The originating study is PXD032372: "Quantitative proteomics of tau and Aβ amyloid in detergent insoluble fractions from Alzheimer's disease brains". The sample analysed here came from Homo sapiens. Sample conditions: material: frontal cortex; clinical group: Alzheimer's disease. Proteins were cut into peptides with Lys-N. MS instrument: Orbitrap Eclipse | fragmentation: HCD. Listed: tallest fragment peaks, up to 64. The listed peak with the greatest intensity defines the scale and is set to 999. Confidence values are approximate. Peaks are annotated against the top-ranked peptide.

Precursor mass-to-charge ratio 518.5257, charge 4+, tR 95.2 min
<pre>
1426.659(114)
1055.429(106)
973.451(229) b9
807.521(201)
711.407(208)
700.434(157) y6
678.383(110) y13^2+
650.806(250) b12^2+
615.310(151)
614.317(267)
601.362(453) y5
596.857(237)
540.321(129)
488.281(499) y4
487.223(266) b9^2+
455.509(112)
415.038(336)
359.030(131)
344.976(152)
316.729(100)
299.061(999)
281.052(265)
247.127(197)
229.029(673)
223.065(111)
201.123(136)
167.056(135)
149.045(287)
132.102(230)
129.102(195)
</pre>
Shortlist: {"KGHYTEGAELVDAVLDVVR": "fairly high, 90%"}
Calculated mass: 2070.0746 Da
Matched intensity: 26%
Backbone bonds with an ion: 6 of 18
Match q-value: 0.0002
Residues whose order the peaks leave open: K1-E6, G7-E9, L10-D12, D16-R19